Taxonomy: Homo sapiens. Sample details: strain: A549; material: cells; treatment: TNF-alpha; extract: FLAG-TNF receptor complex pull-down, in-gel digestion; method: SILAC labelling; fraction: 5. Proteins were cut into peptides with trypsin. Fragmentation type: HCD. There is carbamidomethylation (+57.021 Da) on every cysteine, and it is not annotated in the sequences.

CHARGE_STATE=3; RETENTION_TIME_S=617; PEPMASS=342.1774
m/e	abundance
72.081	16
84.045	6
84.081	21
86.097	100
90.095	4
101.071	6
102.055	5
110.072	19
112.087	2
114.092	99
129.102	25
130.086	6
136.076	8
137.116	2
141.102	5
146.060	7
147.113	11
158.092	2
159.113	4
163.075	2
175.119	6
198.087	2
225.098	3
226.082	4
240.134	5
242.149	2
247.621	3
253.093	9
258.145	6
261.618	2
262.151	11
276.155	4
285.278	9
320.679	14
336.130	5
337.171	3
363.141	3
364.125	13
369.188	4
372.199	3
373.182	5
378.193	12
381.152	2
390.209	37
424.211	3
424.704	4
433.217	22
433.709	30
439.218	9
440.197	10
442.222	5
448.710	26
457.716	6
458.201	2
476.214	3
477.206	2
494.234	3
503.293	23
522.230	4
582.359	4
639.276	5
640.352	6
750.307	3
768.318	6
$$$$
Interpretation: [Acetyl]-VQDHIQSR, secure
Modifications: acetylation on the N-terminus
Calculated mass: 1023.5098 Da
Share of listed intensity explained: 65%
Bond coverage: 7 of 7
Residues the ladder does not order: none
Labelled peaks:
72.08 imm V
84.05 imm Q-NH3
86.10 imm L/I
101.07 imm Q
110.07 imm H
112.09 imm R-NH3
114.09 a1
158.09 y1-NH3
175.12 y1
225.10 int(DH-CO)
242.15 a2
253.09 int(DH)
261.62 b4++
262.15 y2
320.68 y5++
369.19 y6-H2O++
372.20 y3-H2O
373.18 y3-NH3
378.19 y6++
381.15 int(QDH)
390.21 y3
433.22 y7-H2O++
433.71 y7-NH3++
442.22 y7++
494.23 a4
503.29 y4
522.23 b4
640.35 y5